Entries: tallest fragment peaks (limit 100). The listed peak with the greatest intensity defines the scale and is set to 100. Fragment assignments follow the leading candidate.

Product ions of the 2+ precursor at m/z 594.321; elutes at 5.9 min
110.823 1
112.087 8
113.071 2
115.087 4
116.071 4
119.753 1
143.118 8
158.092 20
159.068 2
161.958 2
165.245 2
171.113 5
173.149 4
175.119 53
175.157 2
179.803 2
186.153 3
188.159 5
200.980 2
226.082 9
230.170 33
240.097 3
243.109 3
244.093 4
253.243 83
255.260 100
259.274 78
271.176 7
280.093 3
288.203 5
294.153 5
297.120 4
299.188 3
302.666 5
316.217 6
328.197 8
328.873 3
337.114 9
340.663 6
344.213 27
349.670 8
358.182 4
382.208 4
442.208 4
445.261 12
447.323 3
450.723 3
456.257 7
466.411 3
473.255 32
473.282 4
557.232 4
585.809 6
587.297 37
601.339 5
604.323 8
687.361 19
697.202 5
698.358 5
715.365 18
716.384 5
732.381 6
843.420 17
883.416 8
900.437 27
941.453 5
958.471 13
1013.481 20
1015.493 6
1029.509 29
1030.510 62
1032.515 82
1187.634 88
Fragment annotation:
ion	m/z
precursor	1187.63
y1	175.12
b3	587.30
whole tag	230.17
b2	473.26
b1	344.21
b6	900.44
y1-NH3	158.09
b5	843.42
a2	445.26
imm R-NH3	112.09
b6-NH3	883.42
y3-NH3	328.20
y2-NH3	271.18
y4-NH3	456.26
a1	316.22
precursor-NH3^2	585.81
y2	288.20
y5	601.34
y6-NH3	698.36
y4	473.28
Best candidate: [+229.1629]-NENQQGLR [near certain]
Mods: a TMT 6/10/11-plex tag on the N-terminus | Elemental formula: C45[13C]4H83N16[15N]O17 | Calculated mass: 1186.6257 Da | Bond coverage: 7 of 7 | Observed mass: 1186.627 Da | Residues whose order the peaks leave open: none

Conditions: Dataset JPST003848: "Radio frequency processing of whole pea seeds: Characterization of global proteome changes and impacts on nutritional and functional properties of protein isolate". The biological source of the sample is Lathyrus oleraceus subsp. oleraceus. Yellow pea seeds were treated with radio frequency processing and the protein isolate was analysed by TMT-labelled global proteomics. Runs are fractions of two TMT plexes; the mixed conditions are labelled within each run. Recorded for this sample: material: seed protein isolate. enzyme=trypsin. MS/MS acquired on Q Exactive.